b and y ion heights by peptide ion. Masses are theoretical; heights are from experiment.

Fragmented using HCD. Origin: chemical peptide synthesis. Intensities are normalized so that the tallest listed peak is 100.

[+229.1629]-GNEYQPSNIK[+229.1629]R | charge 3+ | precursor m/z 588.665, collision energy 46
175.119	35	y_1
287.192	11	b_1
323.234	2	y_3 2+
380.256	1	y_4 2+
401.235	31	b_2
472.298	6	y_6 2+
530.277	100	b_3
532.377	3	y_2
617.859	3	y_8 2+
645.461	1	y_3
693.341	33	b_4
759.504	2	y_4
821.399	21	b_5
846.536	4	y_5
943.589	23	y_6
1005.484	1	b_7
1071.647	2	y_7
1119.527	4	b_8
1232.611	1	b_9
1234.711	3	y_8

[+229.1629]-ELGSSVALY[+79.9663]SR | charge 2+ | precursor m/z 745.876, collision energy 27
175.119	63	y_1
262.151	22	y_2
359.213	100	b_1
472.297	68	b_2
505.181	29	y_3
529.318	28	b_3
616.350	18	b_4
618.265	20	y_4
689.302	64	y_5
703.382	23	b_5
788.370	17	y_6
802.451	52	b_6
873.488	34	b_7
875.402	10	y_7
962.434	12	y_8
986.572	28	b_8
1019.456	37	y_9
1132.540	44	y_10
1229.602	10	b_9
1316.634	17	b_10

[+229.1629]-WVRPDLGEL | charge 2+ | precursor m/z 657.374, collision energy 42
132.102	10	y_1
318.166	3	y_3
384.740	2	b_4 2+
416.250	32	b_1
431.250	1	y_4
442.253	100	b_5 2+
498.795	2	b_6 2+
515.318	22	b_2
527.306	5	b_7 2+
591.827	9	b_8 2+
643.330	10	y_6
671.419	2	b_3
799.431	2	y_7
883.499	4	b_5
898.499	6	y_8
1053.604	1	b_7

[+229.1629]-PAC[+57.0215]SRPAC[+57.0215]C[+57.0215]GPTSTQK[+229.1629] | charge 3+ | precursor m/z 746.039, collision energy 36
376.276	95	y_1
398.260	43	b_2
401.216	57	b_5 2+
445.761	28	y_6 2+
504.334	53	y_2
558.291	50	b_3
565.276	24	b_8 2+
605.382	81	y_3
673.802	50	b_10 2+
692.414	90	y_4
772.852	54	b_12 2+
793.462	42	y_5
801.424	28	b_5
816.368	33	b_13 2+
866.892	47	b_14 2+
890.514	91	y_6
919.929	47	y_14 2+
930.921	76	b_15 2+
947.536	100	y_7
955.448	83	y_15 2+
1107.567	45	y_8
1435.687	67	y_11

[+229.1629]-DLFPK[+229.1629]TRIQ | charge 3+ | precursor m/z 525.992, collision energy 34
147.076	43	y_1
260.160	22	y_2
345.197	67	b_1
416.262	5	y_3
458.281	73	b_2
486.314	52	y_6 2+
517.309	11	y_4
530.334	95	b_5 2+
559.848	30	y_7 2+
580.858	35	b_6 2+
605.350	51	b_3
616.390	100	y_8 2+
658.908	5	b_7 2+
702.402	25	b_4
971.620	14	y_6

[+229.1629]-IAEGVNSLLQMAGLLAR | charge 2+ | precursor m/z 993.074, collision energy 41
175.119	58	y_1
246.156	8	y_2
343.254	100	b_1
359.240	6	y_3
414.291	39	b_2
529.346	11	y_5
543.334	38	b_3
600.355	43	b_4
699.424	27	b_5
731.423	11	y_7
813.467	21	b_6
859.482	10	y_8
900.499	36	b_7
972.566	13	y_9
1013.583	23	b_8
1085.650	12	y_10
1126.667	14	b_9
1172.682	11	y_11
1254.725	6	b_10
1286.725	11	y_12
1385.793	6	y_13
1442.815	17	y_14
1513.825	2	b_13
1571.857	7	y_15
1626.909	2	b_14
1642.895	15	y_16

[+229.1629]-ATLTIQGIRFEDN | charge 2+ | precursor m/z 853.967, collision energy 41
133.061	4	y_1
248.088	3	y_2
301.207	84	b_1
402.255	81	b_2
515.339	51	b_3
524.199	2	y_4
592.372	16	b_9 2+
616.387	100	b_4
680.300	9	y_5
729.471	42	b_5
730.427	12	b_11 2+
787.941	32	b_12 2+
793.384	4	y_6
850.405	10	y_7
857.529	28	b_6
914.551	37	b_7
978.464	9	y_8
1027.635	8	b_8
1091.548	9	y_9
1192.596	14	y_10
1305.680	7	y_11
1406.727	7	y_12

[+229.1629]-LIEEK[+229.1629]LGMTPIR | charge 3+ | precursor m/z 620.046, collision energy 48
175.119	92	y_1
193.132	3	y_3 2+
288.203	5	y_2
343.254	100	b_1
385.256	28	y_3
456.338	31	b_2
486.303	5	y_4
536.344	37	b_5 2+
572.857	6	y_8 2+
585.381	27	b_3
592.886	15	b_6 2+
617.344	7	y_5
621.397	49	b_7 2+
637.379	5	y_9 2+
674.365	14	y_6
686.917	11	b_8 2+
714.424	19	b_4
737.441	7	b_9 2+
758.442	6	y_11 2+
787.449	14	y_7
842.510	7	b_11 2+

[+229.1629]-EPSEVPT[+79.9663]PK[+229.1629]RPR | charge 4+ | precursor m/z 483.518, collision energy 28
175.119	5	y_1
214.640	4	y_3 2+
272.172	12	y_2
294.866	100	y_5 3+
359.213	11	b_1
387.555	50	y_7 3+
420.578	67	y_8 3+
441.795	12	y_5 2+
456.266	3	b_2
524.954	4	y_11 3+
543.298	8	b_3
553.967	17	b_10 3+
580.829	84	y_7 2+
586.318	2	b_11 3+
630.363	3	y_8 2+
672.340	85	b_4
694.884	1	y_9 2+
752.397	1	b_9 2+
771.409	18	b_5

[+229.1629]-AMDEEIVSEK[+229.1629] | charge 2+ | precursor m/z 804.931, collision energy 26
301.207	33	b_1
376.276	46	y_1
432.248	19	b_2
505.318	17	y_2
547.275	100	b_3
592.350	58	y_3
676.317	23	b_4
691.419	37	y_4
918.444	43	b_6
933.545	21	y_6
1017.512	45	b_7
1062.588	71	y_7
1104.544	13	b_8
1177.615	19	y_8
1233.587	20	b_9
1308.655	24	y_9

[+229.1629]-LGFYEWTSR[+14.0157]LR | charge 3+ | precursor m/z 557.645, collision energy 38
175.119	60	y_1
229.664	3	y_3 2+
273.180	6	y_4 2+
288.203	11	y_2
323.703	6	y_5 2+
343.254	19	b_1
400.276	28	b_2
416.743	69	y_6 2+
481.264	4	y_7 2+
545.352	6	y_4
547.344	100	b_3
562.796	6	y_8 2+
636.330	5	y_9 2+
646.399	12	y_5
664.841	36	y_10 2+
692.367	19	b_9 2+
710.407	53	b_4
748.909	16	b_10 2+
832.479	7	y_6
839.450	72	b_5
961.521	3	y_7
1025.529	4	b_6
1124.585	3	y_8
1126.577	3	b_7

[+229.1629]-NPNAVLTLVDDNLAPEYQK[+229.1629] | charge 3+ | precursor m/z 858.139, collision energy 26
376.276	10	y_1
447.250	43	y_5 2+
482.769	14	y_6 2+
504.334	10	y_2
626.346	5	b_4
667.398	10	y_3
725.414	14	b_5
796.440	5	y_4
838.498	14	b_6
893.493	100	y_5
939.546	10	b_7
964.530	33	y_6
1052.630	10	b_8
1151.699	5	b_9

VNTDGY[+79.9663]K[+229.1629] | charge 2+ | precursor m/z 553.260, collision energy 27
214.119	86	b_2
315.166	37	b_3
376.276	48	y_1
396.181	18	y_4 2+
430.193	19	b_4
446.704	97	y_5 2+
503.726	36	y_6 2+
619.305	21	y_2
676.327	100	y_3
791.354	66	y_4
892.401	73	y_5

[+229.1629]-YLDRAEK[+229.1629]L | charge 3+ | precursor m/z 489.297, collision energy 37
132.102	9	y_1
389.226	38	b_4 2+
393.234	46	b_1
423.274	100	y_5 2+
480.787	9	y_6 2+
489.360	70	y_2
506.318	48	b_2
537.329	21	y_7 2+
618.402	39	y_3
621.345	89	b_3
689.440	49	y_4
977.525	4	b_6